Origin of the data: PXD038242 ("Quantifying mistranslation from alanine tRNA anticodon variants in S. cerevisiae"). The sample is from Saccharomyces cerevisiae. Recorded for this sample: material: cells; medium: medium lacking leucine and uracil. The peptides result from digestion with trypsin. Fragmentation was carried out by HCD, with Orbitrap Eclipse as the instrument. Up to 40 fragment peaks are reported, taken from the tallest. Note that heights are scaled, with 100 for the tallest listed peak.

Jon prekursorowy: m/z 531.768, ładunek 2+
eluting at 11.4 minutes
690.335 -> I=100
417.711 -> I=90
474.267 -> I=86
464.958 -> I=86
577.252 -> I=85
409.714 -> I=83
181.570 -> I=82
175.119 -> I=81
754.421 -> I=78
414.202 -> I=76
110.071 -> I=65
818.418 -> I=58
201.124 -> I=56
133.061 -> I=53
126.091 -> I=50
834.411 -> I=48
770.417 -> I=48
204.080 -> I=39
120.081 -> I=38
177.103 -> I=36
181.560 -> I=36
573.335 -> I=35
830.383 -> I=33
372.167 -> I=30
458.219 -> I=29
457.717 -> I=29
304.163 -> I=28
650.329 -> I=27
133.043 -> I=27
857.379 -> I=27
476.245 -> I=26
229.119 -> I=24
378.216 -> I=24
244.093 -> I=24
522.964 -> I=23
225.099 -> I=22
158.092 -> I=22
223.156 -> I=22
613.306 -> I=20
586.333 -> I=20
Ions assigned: y1 +R at 175.119; y5 at 650.329; y7 +PS at 834.411; y7^2 at 417.711; b2 +VE at 229.119; y1-NH3 at 158.092; y5-CH4SO at 586.333; y7-CH4SO at 770.417; a2 at 201.124; immonium K(ac)-NH3 at 126.091
Possible identities: {"VEPSM[+15.9949]K[+42.0106]SAR": 0.90}
PTMs: oxidation on M5 and acetylation on K6
Monoisotopic mass: 1061.5175 Da
Cleavages seen: 3 of 8
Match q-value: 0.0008
From protein: Peroxisomal ATPase PEX1 (PEX1, P24004)
Position in protein: 164-172
Observed mass: 1061.521 Da
Residues the ladder does not order: V1-E2, P3-S4, M5-A8